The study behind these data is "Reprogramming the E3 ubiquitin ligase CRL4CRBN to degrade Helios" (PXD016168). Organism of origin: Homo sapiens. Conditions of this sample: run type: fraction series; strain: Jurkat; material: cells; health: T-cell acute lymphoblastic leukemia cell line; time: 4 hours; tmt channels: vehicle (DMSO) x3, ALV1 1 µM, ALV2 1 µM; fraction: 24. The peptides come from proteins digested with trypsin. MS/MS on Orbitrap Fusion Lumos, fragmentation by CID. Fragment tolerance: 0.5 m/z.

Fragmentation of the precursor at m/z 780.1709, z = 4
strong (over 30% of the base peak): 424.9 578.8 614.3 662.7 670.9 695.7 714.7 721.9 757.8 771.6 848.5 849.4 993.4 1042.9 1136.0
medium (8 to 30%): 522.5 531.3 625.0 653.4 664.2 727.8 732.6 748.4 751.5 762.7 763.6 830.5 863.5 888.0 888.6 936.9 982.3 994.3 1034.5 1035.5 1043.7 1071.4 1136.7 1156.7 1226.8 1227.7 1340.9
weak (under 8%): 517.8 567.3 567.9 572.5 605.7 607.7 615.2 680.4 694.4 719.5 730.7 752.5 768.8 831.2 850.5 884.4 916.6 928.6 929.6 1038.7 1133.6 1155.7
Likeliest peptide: K[TMT6plex]PDGTTTLGLLHPVDPIVGEPGYC[Carbamidomethyl]PVR
Confidence: 95%
Mods: a TMT 6/10/11-plex tag on K1 and carbamidomethylation on C24; Elemental formula: C137[13C]4H226N35[15N]O41S; Theoretical neutral mass: 3116.6531 Da; Precursor mass error: +0.4 ppm; Share of listed intensity explained: 59%; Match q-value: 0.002; From protein: Bromodomain-containing protein 7 (BRD7, Q9NPI1); Organism: Homo sapiens; Observed mass: 3116.654 Da; Residues the ladder does not order: K1-L8, G9-L11, P13-P16, C24-R27
Peak identities:
- 424.9: y7^2+
- 517.8: y9^2+
- 522.5: b8^2+
- 531.3: y4
- 567.3: y10^2+
- 625.0: b16^3+
- 662.7: b17^3+
- 664.2: b11^2+
- 694.4: y5
- 695.7: b18^3+
- 714.7: b19^3+
- 732.6: b12^2+
- 751.5: y6
- 752.5: y6 isotope
- 757.8: b20^3+
- 830.5: b14^2+ or y7-H2O
- 848.5: y7
- 849.4: y7 isotope
- 863.5: b23^3+
- 936.9: b16^2+
- 993.4: b17^2+
- 1034.5: y9
- 1035.5: y9 isotope
- 1042.9: b18^2+
- 1043.7: b8
- 1071.4: b19^2+
- 1133.6: y10
- 1136.0: b20^2+